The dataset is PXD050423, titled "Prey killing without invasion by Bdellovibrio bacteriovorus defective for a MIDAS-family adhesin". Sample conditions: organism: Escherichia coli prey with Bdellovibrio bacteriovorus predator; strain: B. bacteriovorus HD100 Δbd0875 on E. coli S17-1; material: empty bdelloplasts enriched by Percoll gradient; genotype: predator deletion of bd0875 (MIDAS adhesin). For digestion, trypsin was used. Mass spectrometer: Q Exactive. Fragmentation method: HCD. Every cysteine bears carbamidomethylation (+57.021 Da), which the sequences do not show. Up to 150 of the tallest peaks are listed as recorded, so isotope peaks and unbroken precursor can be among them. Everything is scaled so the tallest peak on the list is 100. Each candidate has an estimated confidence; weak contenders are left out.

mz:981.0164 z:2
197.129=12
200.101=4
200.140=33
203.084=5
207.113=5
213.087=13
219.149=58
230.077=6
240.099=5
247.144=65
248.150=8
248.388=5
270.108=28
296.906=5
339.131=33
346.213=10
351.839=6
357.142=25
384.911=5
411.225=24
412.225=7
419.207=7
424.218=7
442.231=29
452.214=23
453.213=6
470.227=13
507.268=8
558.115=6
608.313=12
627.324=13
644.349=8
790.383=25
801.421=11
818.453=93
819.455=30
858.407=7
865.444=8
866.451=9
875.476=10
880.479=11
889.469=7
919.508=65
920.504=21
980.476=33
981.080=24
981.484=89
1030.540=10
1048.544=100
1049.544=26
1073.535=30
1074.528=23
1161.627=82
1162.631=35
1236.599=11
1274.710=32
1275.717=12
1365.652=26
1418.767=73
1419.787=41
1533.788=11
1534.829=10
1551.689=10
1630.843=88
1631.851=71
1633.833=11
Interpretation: MAKPDGSIIETPITANFR (almost certain)
Mods: none; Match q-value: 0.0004; Observed mass: 1960.018 Da; Termini: one end was not made by the enzyme; Order not shown by the fragments: M1-A2, G6-S7, P12-I13, A15-R18
Assignments: {"507.27": "y4", "608.31": "y5", "818.45": "y7", "919.51": "y8", "1048.54": "y9", "1161.63": "y10", "1274.71": "y11", "1418.77": "y13", "1533.79": "y14", "1630.84": "y15", "203.08": "b2", "419.21": "y3-NH3", "801.42": "y7-NH3", "1030.54": "y9-H2O", "200.14": "int AK", "213.09": "int PD", "270.11": "int PDG", "357.14": "int PDGS", "470.23": "int PDGSI", "819.46": "y7+i", "920.50": "y8+i", "1049.54": "y9+i", "1162.63": "y10+i", "1275.72": "y11+i", "1631.85": "y15+i"}